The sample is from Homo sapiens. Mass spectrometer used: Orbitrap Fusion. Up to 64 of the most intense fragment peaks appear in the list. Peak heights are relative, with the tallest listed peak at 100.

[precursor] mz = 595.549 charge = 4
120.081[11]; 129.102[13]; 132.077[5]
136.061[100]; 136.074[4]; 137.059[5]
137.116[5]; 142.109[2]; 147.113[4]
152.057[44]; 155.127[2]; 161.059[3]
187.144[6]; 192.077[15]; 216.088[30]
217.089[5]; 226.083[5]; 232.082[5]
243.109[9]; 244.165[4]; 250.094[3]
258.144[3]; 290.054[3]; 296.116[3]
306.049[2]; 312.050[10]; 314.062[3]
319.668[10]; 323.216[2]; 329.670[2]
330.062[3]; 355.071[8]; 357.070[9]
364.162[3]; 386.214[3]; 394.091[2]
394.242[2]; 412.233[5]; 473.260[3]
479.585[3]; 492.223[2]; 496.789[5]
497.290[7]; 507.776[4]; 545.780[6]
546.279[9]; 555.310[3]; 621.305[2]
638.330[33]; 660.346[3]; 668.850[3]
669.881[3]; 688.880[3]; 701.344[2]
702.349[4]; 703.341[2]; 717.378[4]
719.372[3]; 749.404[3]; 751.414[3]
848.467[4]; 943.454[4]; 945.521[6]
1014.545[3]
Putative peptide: NQLNKETDPVKS(ph)PPLPEHQK 0.99
Elemental formula: C100H164N29O36P; Theoretical neutral mass: 2378.1631 Da; Matched intensity: 28%; Bonds covered: 9 of 19; From protein: Chromosome alignment-maintaining phosphoprotein 1 (CHAMP1, Q96JM3); Protein positions: 97-116; Observed mass: 2378.167 Da; Stretches of unproven order: N1-Q2, L3-D8, P9-S12, P16-E17
Fragment ions: 638.330 -> y5; 129.102 -> y1-H2O; 319.668 -> y5 2+; 243.109 -> b2; 945.521 -> y8; 412.233 -> y3; 226.083 -> b2-NH3; 507.776 -> y9-H3PO4 2+; 702.349 -> b18 3+; 848.467 -> y7; 943.454 -> b8; 717.378 -> b13-H3PO4 2+; 147.113 -> y1; 479.585 -> y12 3+; 668.850 -> b12-H3PO4 2+; 258.144 -> y2-NH3; 473.260 -> y8 2+; 1014.545 -> y9-H3PO4; 751.414 -> y6; 364.162 -> int PEH; 669.881 -> y12-H3PO4 2+; 492.223 -> int PVKS(ph); 621.305 -> y5-NH3